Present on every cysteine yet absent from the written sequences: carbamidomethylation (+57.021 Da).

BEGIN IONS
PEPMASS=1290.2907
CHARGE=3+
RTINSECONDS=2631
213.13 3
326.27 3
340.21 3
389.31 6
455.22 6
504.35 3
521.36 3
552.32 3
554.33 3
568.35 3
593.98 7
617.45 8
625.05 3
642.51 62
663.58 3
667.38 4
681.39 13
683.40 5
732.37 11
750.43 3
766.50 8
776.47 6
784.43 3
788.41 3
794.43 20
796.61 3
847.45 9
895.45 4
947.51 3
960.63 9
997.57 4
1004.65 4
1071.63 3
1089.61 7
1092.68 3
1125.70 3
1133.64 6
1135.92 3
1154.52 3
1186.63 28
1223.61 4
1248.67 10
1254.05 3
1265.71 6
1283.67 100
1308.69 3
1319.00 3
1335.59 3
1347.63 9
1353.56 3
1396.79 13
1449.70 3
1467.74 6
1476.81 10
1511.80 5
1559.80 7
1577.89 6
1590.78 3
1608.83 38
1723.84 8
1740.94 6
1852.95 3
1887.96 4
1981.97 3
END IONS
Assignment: LHSTLELPLEDVETYFEEDPDLPPEIDDIDITR
Confidence: high
PTMs: none
Formula: C172H262N38O63
Share of listed intensity explained: 81%
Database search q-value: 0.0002
Residues whose order the peaks leave open: L1-L5, P8-L9, P20-D21, I31-R33
Interpreted peaks: 389.31 = y3, 504.35 = y4, 552.32 = b5, 593.98 = y10++, 617.45 = y5, 625.05 = b11++, 642.51 = y11++, 681.39 = b6, 732.37 = y6, 766.50 = a7, 776.47 = b7-H2O, 794.43 = b7, 847.45 = y7, 960.63 = y8, 1004.65 = b9, 1071.63 = y9-H2O, 1089.61 = y9, 1133.64 = b10, 1186.63 = y10, 1248.67 = b11, 1265.71 = y11-H2O, 1283.67 = y11, 1347.63 = b12, 1396.79 = y12, 1476.81 = b13, 1559.80 = b14-H2O, 1577.89 = b14, 1590.78 = y14-H2O, 1608.83 = y14, 1723.84 = y15, 1740.94 = b15, 1852.95 = y16, 1887.96 = b16, 1981.97 = y17

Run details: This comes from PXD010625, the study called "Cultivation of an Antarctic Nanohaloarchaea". Digestion enzyme: trypsin. Measured on Orbitrap Fusion Lumos. Low-resolution MS/MS; allow 0.5 m/z on fragment masses.